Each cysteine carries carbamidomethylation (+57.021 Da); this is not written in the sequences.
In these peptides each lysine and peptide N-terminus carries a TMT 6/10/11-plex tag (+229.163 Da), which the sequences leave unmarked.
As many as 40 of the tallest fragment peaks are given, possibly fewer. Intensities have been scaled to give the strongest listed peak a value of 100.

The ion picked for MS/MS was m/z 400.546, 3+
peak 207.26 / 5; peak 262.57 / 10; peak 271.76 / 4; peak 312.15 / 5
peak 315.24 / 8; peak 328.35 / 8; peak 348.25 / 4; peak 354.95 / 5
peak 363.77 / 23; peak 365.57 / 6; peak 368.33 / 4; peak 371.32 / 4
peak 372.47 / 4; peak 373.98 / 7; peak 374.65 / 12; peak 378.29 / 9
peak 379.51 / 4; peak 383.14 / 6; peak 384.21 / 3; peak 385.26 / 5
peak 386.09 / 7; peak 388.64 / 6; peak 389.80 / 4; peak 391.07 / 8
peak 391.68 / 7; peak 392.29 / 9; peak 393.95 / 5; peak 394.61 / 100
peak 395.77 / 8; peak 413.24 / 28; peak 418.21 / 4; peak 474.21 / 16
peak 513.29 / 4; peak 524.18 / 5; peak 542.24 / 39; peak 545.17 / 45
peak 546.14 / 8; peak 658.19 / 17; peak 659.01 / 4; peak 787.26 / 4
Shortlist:
* EDALETHR, probability 0.99
Chemical formula: C47[13C]4H83N14[15N]O18
Calculated mass: 1198.6145 Da
Explained intensity: 45%
Bond coverage: 6 of 7
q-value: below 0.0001
Observed mass: 1198.616 Da
Peak identities:
262.57,y4-H2O 2+
271.76,y4 2+
312.15,y2
328.35,y5 2+
363.77,y6 2+
413.24,y3
474.21,b2
513.29,b7 2+
542.24,y4
545.17,b3
546.14,b3 13C
658.19,b4
659.01,b4 13C

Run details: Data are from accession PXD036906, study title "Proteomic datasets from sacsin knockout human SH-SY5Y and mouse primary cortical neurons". The sample was obtained from Mus musculus. The protein sample was treated with trypsin for digestion. How were the ions fragmented? By CID. Fragments were measured at unit resolution, so match them within 0.5 m/z.